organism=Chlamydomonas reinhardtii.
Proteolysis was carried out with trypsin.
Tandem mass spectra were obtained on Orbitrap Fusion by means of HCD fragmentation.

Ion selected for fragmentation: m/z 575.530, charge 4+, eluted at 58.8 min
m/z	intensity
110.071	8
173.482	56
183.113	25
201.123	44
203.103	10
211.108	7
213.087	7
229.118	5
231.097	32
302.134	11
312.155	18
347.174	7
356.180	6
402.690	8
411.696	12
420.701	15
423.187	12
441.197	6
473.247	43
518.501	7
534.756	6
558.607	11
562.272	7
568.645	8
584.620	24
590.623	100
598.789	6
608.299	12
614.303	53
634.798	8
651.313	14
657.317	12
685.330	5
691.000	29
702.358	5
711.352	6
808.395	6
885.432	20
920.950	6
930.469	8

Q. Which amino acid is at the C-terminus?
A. The residue is arginine (R).

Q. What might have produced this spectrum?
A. EVTEAPGPHLAEIDEHTPNSR, probability 99%

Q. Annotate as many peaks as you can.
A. y4 at 473.25, y6 at 711.35, y6(2+) at 356.18, y7(2+) at 420.70, y9(2+) at 534.76, y11(2+) at 634.80, y14(2+) at 808.40, y16(2+) at 885.43, y16(3+) at 590.62, y17(2+) at 920.95, y17(3+) at 614.30, y18(3+) at 657.32, y19(3+) at 691.00, y19(4+) at 518.50, b2 at 229.12, y6-18(2+) at 347.17, y7-18(2+) at 411.70, b2-18 at 211.11, b3-18 at 312.16, b4-18 at 441.20, a2 at 201.12, internal-TE-28 at 203.10, internal-TE-18 at 213.09, internal-TE at 231.10, internal-TEA at 302.13, imm. H at 110.07